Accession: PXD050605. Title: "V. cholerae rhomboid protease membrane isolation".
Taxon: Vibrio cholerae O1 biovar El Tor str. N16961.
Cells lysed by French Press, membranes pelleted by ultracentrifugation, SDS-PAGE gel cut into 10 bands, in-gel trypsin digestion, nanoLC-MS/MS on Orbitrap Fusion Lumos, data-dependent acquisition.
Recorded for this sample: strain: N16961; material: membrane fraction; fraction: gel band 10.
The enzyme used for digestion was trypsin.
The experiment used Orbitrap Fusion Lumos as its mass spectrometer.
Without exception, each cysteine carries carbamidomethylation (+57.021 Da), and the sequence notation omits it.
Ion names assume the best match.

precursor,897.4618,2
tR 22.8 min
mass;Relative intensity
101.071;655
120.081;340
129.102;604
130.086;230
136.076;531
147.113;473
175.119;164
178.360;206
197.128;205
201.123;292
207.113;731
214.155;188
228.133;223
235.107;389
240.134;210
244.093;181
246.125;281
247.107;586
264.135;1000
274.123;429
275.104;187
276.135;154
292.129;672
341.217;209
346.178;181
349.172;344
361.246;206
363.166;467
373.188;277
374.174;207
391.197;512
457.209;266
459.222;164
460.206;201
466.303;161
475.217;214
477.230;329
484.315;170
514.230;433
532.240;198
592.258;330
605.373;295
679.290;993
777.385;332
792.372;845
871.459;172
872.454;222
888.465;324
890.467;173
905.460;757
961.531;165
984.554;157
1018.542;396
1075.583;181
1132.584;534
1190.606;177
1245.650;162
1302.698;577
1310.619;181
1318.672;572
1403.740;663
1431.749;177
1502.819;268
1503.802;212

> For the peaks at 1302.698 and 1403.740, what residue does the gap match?
gap=101.042; residue=threonine (T); residue mass=101.048

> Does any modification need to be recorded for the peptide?
Modifications to report: none.

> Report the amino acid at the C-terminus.
Lysine, K.

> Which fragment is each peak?
101.071 a1
129.102 y1-H2O
130.086 y1-NH3
136.076 imm(Y)
147.113 y1
201.123 int VT
228.133 int LN
244.093 int DQ
264.135 a2
275.104 b2-NH3
292.129 b2
341.217 int LNL
349.172 y3
373.188 b3-H2O
374.174 b3-NH3
391.197 b3
459.222 y4-H2O
460.206 y4-NH3
475.217 b4-NH3
477.230 y4
532.240 b5-NH3
592.258 y5
679.290 y6
792.372 y7
871.459 b8-H2O
872.454 b8-NH3
888.465 p-H2O^2+
905.460 y8
984.554 b9-H2O
1018.542 y9
1132.584 y10
1302.698 y12
1403.740 y13
1502.819 y14

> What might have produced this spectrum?
QYVTGLNLLLSDQSDK
Confidence: fairly high, 90%

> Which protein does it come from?
Lipopolysaccharide assembly protein B (lapB, Q9KQT6), residues 38 to 53.